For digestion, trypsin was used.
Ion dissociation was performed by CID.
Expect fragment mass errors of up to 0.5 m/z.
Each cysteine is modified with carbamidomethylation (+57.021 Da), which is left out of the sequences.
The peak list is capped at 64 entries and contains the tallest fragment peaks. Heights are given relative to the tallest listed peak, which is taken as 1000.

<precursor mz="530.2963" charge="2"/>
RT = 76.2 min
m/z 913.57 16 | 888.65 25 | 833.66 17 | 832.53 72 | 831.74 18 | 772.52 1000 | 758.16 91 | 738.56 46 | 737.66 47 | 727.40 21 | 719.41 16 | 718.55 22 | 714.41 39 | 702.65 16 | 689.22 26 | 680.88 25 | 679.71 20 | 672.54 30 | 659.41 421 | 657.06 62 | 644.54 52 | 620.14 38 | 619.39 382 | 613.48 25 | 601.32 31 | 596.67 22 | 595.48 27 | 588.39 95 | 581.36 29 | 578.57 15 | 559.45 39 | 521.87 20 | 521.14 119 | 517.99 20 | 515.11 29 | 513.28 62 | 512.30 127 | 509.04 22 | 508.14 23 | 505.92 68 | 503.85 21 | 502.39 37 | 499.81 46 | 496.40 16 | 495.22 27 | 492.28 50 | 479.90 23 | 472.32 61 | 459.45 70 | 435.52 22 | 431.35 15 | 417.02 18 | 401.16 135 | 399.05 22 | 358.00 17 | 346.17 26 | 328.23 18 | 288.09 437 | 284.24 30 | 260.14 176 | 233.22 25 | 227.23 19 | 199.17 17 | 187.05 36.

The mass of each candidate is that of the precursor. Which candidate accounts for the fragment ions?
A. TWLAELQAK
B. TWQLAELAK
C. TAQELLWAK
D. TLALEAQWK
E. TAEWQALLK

Candidate A, TWLAELQAK. Matching the b and y ions to the spectrum gives 12 for A, 5 for B, 2 for C, 4 for D and 4 for E.

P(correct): 99%
Fragment assignments:
| m/z | ion |
|---|---|
| 772.52 | y7 |
| 288.09 | b2 |
| 659.41 | y6 |
| 260.14 | a2 |
| 401.16 | b3 |
| 521.14 | p-H2O++ |
| 588.39 | y5 |
| 459.45 | y4 |
| 472.32 | b4 |
| 714.41 | b6 |
| 601.32 | b5 |
| 346.17 | y3 |
| 479.90 | y8++ |